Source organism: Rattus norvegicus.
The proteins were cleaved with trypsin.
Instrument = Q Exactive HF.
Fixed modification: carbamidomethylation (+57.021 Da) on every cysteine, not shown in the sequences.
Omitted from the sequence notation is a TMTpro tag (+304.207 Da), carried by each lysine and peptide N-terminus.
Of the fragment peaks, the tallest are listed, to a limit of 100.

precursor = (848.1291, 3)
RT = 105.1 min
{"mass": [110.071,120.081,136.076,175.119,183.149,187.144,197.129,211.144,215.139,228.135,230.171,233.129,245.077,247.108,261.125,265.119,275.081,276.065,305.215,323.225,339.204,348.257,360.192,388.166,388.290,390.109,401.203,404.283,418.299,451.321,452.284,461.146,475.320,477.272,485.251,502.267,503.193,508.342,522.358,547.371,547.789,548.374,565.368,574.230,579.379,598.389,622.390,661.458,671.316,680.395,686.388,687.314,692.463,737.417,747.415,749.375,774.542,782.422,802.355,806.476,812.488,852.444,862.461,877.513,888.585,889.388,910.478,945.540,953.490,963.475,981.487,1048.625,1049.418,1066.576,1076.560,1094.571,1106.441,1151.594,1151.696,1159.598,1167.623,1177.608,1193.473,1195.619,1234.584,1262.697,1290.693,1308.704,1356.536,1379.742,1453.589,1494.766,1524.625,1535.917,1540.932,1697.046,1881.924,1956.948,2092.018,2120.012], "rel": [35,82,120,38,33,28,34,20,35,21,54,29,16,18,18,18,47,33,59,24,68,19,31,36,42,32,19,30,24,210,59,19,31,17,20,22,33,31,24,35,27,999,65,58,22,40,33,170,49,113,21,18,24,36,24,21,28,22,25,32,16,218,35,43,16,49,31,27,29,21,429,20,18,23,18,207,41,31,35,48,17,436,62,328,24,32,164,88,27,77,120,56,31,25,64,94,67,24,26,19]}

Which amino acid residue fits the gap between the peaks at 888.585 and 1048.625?
The residue matching the gap of 160.040 is cysteine (C) with carbamidomethylation, residue mass 160.031.

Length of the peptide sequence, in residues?
17 amino acid residues.

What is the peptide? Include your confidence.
{"FLDGDELTLADCNLLPK": "almost certain, 99%"}

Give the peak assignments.
451.321 y1+, 548.374 y2+, 661.458 y3+, 774.542 y4+, 888.585 y5+, 1048.625 y6+, 452.284 b1+, 565.368 b2+, 680.395 b3+, 737.417 b4+, 852.444 b5+, 981.487 b6+, 1094.571 b7+, 1195.619 b8+, 1308.704 b9+, 1379.742 b10+, 1494.766 b11+, 1881.924 b14+, 963.475 b6-H2O+, 1076.560 b7-H2O+, 1177.608 b8-H2O+, 1290.693 b9-H2O+, 953.490 a6+, 1066.576 a7+, 1167.623 a8+, 183.149 internal LP-CO, 187.144 internal LT-CO, 197.129 internal LT-H2O, 211.144 internal LP, 215.139 internal LT, 228.135 internal NL, 245.077 internal DE, 275.081 internal CN, 276.065 internal DC, 388.166 internal CNL, 390.109 internal DCN, 401.203 internal TLAD, 461.146 internal ADCN, 503.193 internal DCNL, 120.081 imm(F), 305.215 intact tag